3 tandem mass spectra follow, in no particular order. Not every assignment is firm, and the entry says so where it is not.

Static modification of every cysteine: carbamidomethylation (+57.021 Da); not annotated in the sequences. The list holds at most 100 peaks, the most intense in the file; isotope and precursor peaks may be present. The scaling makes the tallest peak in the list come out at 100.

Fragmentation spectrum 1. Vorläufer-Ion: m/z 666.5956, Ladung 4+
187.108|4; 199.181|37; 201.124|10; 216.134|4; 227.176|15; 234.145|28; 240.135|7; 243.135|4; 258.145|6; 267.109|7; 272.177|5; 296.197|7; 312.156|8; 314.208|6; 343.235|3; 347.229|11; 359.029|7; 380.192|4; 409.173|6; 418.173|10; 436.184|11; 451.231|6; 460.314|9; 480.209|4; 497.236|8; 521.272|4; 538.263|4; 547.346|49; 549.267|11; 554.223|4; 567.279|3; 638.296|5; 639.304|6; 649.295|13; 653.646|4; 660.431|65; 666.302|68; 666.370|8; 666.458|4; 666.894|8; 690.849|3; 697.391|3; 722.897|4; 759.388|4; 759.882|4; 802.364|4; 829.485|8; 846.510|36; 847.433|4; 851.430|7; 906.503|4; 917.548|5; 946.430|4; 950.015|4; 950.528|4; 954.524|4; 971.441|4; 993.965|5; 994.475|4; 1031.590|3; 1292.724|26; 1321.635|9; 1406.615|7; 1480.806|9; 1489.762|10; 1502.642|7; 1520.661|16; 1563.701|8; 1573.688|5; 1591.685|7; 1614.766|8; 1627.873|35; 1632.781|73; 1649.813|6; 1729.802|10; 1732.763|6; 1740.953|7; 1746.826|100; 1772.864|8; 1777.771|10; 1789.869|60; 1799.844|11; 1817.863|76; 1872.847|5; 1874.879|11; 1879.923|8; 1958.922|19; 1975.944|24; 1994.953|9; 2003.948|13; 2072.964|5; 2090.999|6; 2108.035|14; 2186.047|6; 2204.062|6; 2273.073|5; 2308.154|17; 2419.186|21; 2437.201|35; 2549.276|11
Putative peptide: LLESLLDSQNVAPVDNAWISLISK with a calcium ion in place of two protons (+37.947 Da); the site is not settled
Match confidence: 0.90
Observed mass: 2662.353 Da
Fragment matches: 234.145 = y2; 347.229 = y3; 460.314 = y4; 547.346 = y5; 660.431 = y6; 846.510 = y7; 917.548 = y8; 1031.590 = y9; 690.849 = y12^2; 1879.923 = y17; 1994.953 = y18; 2108.035 = y19; 2308.154 = y21; 2437.201 = y22; 227.176 = b2; 1632.781 = b15; 1746.826 = b16; 1817.863 = b17; 2003.948 = b18; 2204.062 = b20; 216.134 = y2-H2O; 829.485 = y7-NH3; 2090.999 = y19-NH3; 2419.186 = y22-H2O; 1614.766 = b15-H2O; 1729.802 = b16-NH3; 1799.844 = b17-H2O; 2186.047 = b20-H2O; 199.181 = a2; 1789.869 = a17; 1975.944 = a18; 201.124 = int(SL); 243.135 = int(LE); 296.197 = int(SLL-H2O); 314.208 = int(SLL)

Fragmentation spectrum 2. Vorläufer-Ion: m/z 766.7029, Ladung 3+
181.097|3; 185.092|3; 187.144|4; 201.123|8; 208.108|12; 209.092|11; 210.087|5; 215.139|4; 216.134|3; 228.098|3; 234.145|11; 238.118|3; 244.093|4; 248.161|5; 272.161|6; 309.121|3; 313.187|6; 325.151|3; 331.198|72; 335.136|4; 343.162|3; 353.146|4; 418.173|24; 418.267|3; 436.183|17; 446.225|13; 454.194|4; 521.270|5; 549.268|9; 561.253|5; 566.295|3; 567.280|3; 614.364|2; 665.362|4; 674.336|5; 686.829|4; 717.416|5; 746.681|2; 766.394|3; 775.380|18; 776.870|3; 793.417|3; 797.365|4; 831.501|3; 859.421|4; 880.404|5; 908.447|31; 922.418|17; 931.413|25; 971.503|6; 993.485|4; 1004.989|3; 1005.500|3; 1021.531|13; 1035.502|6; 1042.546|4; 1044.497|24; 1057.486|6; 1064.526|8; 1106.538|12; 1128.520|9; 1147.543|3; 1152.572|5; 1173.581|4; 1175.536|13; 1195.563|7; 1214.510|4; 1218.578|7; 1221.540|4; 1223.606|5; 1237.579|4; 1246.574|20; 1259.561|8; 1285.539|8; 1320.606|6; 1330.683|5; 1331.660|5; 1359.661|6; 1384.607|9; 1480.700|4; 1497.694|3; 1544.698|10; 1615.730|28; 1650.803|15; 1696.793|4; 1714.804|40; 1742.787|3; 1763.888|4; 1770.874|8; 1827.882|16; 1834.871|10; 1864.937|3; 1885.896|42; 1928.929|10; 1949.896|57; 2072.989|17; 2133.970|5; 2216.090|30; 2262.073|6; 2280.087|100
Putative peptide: QPGSTIVAGDIMAIM[+15.9949]TLDDPSK plus a sodium ion in place of a proton (+21.982 Da), site not determined
Match confidence: 0.90
Observed mass: 2297.087 Da
Fragment matches: 234.145 = y2; 331.198 = y3; 446.225 = y4; 561.253 = y5; 674.336 = y6; 775.380 = y7; 922.418 = y8; 1035.502 = y9; 1106.538 = y10; 1237.579 = y11; 1544.698 = y14; 1615.730 = y15; 1714.804 = y16; 1827.882 = y17; 1928.929 = y18; 2072.989 = y20; 216.134 = y2-H2O; 313.187 = y3-H2O; 971.503 = y9-CH4SO; 1042.546 = y10-CH4SO; 1173.581 = y11-CH4SO; 1480.700 = y14-CH4SO; 1650.803 = y16-CH4SO; 1696.793 = y16-H2O; 1763.888 = y17-CH4SO; 1864.937 = y18-CH4SO; 208.108 = b2-H2O; 209.092 = b2-NH3; 353.146 = b4-NH3; 454.194 = b5-NH3; 566.295 = b6-H2O; 567.280 = b6-NH3; 665.362 = b7-H2O; 793.417 = b9-H2O; 931.413 = b10-NH3; 1044.497 = b11-NH3; 1175.536 = b12-NH3; 1246.574 = b13-NH3; 1359.661 = b14-NH3; 1834.871 = b18-H2O; 1949.896 = b19-H2O; 2133.970 = b21-H2O; 185.092 = int(PS); 187.144 = int(TI-CO); 215.139 = int(TI); 343.162 = int(PGST)

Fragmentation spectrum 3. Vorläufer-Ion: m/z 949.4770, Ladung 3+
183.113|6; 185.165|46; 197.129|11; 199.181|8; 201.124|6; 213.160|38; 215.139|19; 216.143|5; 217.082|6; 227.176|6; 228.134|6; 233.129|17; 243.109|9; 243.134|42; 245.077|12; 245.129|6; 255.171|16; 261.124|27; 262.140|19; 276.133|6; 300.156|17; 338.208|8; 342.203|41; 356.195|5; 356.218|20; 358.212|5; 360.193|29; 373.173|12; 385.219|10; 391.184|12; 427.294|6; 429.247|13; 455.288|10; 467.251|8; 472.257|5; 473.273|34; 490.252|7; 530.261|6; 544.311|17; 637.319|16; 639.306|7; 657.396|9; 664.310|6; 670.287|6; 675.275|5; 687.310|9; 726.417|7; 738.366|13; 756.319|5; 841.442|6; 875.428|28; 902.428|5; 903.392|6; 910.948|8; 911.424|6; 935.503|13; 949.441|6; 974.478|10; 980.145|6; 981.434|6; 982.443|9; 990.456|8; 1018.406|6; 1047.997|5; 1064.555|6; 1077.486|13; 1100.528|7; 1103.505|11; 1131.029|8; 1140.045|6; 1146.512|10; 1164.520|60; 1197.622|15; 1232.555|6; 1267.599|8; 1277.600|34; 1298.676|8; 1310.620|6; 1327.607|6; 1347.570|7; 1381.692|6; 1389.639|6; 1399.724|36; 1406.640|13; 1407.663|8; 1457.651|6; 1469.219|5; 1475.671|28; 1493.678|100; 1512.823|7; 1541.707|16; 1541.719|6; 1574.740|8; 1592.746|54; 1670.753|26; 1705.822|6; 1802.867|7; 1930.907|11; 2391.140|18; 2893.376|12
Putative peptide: unknown
Observed mass: 2845.409 Da

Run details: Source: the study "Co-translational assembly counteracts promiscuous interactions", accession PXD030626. Biological source: Saccharomyces cerevisiae. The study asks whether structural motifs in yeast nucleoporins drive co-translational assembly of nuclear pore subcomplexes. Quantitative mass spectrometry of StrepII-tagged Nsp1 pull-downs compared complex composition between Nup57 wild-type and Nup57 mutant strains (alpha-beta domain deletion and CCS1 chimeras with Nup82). Strep-Tactin affinity pull-down eluates reduced (TCEP), alkylated (IAA), S-trap tryptic digestion, OASIS desalting; nano-LC C18 (50 cm) 90 min gradient, data-dependent HCD on Orbitrap Fusion Lumos. Protease for the digest: trypsin. MS/MS acquired on Orbitrap Fusion Lumos. Charge deconvolution was applied to those fragments whose charge was readable.